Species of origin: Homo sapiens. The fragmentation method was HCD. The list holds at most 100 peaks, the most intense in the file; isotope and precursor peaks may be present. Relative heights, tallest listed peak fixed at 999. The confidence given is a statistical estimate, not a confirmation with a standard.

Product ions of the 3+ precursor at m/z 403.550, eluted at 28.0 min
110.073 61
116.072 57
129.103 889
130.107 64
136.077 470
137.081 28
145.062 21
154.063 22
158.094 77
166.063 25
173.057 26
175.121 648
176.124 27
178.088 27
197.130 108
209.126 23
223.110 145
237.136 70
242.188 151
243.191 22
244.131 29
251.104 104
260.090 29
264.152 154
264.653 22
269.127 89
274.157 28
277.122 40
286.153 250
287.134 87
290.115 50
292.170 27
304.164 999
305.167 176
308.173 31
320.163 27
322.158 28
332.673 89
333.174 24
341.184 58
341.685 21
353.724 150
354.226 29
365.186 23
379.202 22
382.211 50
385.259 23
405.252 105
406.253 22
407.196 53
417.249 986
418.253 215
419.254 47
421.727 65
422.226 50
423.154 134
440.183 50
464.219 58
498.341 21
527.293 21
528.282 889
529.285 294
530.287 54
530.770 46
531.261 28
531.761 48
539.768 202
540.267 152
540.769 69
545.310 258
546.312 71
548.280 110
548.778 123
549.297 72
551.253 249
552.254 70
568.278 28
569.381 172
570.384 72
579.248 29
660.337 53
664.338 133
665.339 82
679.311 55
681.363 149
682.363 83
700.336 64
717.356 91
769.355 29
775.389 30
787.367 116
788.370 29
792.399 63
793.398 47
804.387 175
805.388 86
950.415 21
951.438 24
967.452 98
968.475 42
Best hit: LKYSGDQLER
Match probability: 99%
PTMs: none
Formula: C52H85N15O18
Monoisotopic mass: 1207.6197 Da
Backbone bonds with an ion: 9 of 9
Observed mass: 1207.628 Da
Order not fixed by the main ion series: none
Explained peaks: imm Y at 136.077; imm Y M+1 at 137.081; int. SG at 145.062; y1-NH3+ at 158.094; int. GD at 173.057; y1+ at 175.121; y1+ M+1 at 176.124; y3++ at 209.126; int. YS-CO at 223.110; b2+ at 242.188; b2+ M+1 at 243.191; int. YS at 251.104; int. SGD at 260.090; y4-H2O++ at 264.152; y4-H2O++ M+1 at 264.653; y2-H2O+ at 286.153; y2-NH3+ at 287.134; int. KY at 292.170; y2+ at 304.164; y2+ M+1 at 305.167; y5-NH3++ at 322.158; b6++ at 332.673; b6++ M+1 at 333.174; int. KYS at 379.202; b3+ at 405.252; b3+ M+1 at 406.253; y3+ at 417.249; y3+ M+1 at 418.253; y3+ M+2 at 419.254; int. YSGD at 423.154; y4-H2O+ at 527.293; y4-NH3+ at 528.282; y4-NH3+ M+1 at 529.285; y4-NH3+ M+2 at 530.287; y9-NH3++ at 539.768; y9-NH3++ M+1 at 540.267; y9-NH3++ M+2 at 540.769; y4+ at 545.310; y4+ M+1 at 546.312; y9++ at 548.280; y9++ M+1 at 548.778; b5+ at 549.297; y5+ at 660.337; b6+ at 664.338; b6+ M+1 at 665.339; y6-NH3+ at 700.336; y6+ at 717.356; y7-NH3+ at 787.367; y7-NH3+ M+1 at 788.370; b7+ at 792.399; b7+ M+1 at 793.398; y7+ at 804.387; y7+ M+1 at 805.388; y8-NH3+ at 950.415; y8+ at 967.452